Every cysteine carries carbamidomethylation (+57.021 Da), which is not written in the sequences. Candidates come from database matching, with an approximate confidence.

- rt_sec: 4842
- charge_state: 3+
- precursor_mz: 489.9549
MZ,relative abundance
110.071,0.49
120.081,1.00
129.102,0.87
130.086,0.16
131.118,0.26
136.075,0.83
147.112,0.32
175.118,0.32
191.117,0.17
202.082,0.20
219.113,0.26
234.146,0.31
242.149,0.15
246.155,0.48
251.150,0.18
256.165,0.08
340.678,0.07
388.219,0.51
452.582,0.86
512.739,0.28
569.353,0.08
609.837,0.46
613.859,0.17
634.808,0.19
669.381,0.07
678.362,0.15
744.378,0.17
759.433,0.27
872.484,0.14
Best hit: IQAAIVKGDIAPGSK, probability 90%
Mods: none | Formula: C65H114N18O20 | Calculated monoisotopic mass: 1466.8457 Da | Precursor mass error: -1.9 ppm | Share of listed intensity explained: 31% | Cleavages seen: 6 of 14 | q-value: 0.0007 | Protein's organism: Pseudomonas putida | Observed mass: 1466.843 Da
Assigned peaks:
- 129.102: y1-18
- 130.086: y1-17
- 147.112: y1
- 234.146: y2
- 242.149: b2
- 256.165: AAI internal
- 388.219: y4
- 613.859: y13^2
- 669.381: y14-17^2
- 744.378: y8
- 872.484: y9

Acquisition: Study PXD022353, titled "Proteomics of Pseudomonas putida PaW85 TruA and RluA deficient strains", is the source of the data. Biological source: Pseudomonas putida KT2440. Experimental condition: strain: PaW85 (KT2440 isogenic); material: whole cells; genotype: rluA deletion; medium: M9 glucose + casamino acids; time: mid-log phase. The digest was prepared with trypsin. Tandem mass spectra were obtained on LTQ Orbitrap XL.